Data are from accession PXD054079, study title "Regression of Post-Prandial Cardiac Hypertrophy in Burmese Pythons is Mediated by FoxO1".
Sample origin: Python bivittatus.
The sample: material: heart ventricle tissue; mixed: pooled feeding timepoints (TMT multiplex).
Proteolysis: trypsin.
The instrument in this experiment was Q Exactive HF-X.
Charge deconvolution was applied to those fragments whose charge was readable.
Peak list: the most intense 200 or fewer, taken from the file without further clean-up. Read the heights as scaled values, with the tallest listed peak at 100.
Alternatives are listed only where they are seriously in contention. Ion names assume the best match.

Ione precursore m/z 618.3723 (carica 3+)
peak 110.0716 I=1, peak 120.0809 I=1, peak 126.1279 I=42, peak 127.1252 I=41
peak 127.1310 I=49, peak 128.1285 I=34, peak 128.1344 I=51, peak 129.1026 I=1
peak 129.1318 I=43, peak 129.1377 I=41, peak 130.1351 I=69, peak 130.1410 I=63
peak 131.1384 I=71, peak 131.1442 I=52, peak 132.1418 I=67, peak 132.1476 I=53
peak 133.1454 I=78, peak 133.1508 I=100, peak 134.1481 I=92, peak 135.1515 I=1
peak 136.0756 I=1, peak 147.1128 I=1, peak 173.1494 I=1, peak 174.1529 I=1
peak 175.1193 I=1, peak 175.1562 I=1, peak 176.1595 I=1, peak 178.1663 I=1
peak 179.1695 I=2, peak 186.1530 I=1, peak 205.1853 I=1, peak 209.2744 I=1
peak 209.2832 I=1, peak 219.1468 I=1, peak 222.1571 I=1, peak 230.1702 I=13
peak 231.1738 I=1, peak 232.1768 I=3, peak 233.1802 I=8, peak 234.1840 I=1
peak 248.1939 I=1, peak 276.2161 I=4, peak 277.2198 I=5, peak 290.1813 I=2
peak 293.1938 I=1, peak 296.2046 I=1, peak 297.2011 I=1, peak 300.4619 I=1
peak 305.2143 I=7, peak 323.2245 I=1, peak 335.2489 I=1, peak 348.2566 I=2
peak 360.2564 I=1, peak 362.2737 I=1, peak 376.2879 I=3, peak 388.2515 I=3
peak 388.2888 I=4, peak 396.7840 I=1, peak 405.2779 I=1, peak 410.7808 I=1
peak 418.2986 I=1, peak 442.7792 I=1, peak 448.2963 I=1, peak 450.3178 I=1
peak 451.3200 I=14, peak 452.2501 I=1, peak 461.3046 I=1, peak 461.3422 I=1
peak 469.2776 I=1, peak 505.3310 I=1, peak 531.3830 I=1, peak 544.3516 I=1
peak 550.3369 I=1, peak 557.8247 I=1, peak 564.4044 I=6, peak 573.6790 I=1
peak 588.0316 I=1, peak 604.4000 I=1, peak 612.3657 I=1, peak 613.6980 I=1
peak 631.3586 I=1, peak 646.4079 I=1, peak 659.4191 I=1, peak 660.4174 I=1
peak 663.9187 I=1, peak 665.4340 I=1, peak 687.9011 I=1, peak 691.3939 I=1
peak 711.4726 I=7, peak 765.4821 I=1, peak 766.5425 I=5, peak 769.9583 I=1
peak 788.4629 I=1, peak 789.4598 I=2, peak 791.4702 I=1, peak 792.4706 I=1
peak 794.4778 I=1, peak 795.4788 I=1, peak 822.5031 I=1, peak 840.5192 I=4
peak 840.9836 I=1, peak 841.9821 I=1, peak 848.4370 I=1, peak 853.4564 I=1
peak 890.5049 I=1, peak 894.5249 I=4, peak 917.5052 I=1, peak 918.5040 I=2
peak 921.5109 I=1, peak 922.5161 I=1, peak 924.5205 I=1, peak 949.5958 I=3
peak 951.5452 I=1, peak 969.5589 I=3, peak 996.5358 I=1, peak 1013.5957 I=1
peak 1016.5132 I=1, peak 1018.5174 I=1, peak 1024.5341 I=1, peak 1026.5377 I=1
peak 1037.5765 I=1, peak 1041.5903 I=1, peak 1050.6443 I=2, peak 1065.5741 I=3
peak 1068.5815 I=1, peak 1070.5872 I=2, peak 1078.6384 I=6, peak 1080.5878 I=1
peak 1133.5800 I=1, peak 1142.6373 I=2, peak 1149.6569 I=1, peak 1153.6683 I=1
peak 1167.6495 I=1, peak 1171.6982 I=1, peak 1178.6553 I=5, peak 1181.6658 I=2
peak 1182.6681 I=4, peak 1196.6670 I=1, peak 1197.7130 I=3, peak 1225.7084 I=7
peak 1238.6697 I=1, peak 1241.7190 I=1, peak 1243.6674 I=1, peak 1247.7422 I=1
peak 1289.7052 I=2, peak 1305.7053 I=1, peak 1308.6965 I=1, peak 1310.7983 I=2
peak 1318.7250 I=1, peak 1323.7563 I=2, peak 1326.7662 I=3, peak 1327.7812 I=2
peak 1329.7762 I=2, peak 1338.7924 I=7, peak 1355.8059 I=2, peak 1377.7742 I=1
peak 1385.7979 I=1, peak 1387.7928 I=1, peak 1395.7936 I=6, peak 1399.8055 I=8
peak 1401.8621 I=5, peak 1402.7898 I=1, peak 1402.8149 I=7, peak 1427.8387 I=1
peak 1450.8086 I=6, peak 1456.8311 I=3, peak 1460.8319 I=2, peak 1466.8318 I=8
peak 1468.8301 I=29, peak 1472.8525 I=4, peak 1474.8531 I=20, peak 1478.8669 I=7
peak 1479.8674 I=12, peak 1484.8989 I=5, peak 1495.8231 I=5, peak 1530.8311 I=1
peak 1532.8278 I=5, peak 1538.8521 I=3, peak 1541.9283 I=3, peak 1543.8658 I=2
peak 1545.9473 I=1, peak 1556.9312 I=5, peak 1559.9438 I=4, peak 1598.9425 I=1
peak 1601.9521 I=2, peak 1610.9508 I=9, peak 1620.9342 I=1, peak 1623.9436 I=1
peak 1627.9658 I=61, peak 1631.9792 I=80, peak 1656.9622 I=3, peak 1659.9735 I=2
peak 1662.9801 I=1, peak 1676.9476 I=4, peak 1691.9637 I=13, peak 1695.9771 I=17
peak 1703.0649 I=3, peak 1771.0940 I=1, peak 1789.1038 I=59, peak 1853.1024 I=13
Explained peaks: 451.3200 -> y1, 564.4044 -> y2, 711.4726 -> y3, 840.5192 -> y4, 969.5589 -> y5, 1401.8621 -> y6, 452.2501 -> b1, 442.7792 -> b2(2+), 1013.5957 -> b3, 1142.6373 -> b4, 1289.7052 -> b5, 1402.7898 -> b6, 822.5031 -> y4-H2O, 951.5452 -> y5-H2O, 949.5958 -> b3-CH4SO, 1078.6384 -> b4-CH4SO, 1225.7084 -> b5-CH4SO, 1338.7924 -> b6-CH4SO, 612.3657 -> precursor-H2O(3+), 1853.1024 -> precursor, 120.0809 -> imm F, 305.2143 -> tag ion, 126.1279 -> tag reporter, 127.1252 -> tag reporter, 127.1310 -> tag reporter, 128.1285 -> tag reporter, 128.1344 -> tag reporter, 129.1318 -> tag reporter, 129.1377 -> tag reporter, 130.1351 -> tag reporter, 130.1410 -> tag reporter, 131.1384 -> tag reporter, 131.1442 -> tag reporter, 132.1418 -> tag reporter, 132.1476 -> tag reporter, 133.1454 -> tag reporter, 133.1508 -> tag reporter, 134.1481 -> tag reporter, 135.1515 -> tag reporter
Proposed peptide: [TMTpro]-M[Oxidation]K[TMTpro]EEFLK[TMTpro]
Estimated probability: 90%
Mods: a TMTpro tag on the N-terminus, oxidation on M1, a TMTpro tag on K2 and a TMTpro tag on K7
Molecular formula: C66[13C]21H144N12[15N]6O22S
Intensity explained: 65%
Backbone bonds with an ion: 6 of 6
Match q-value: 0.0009
From protein: Myosin heavy chain, cardiac muscle isoform isoform X3 (LOC103050634, A0A9F2QWV4)
Species: Python bivittatus
Measured neutral mass: 1852.095 Da
Residues the ladder does not order: none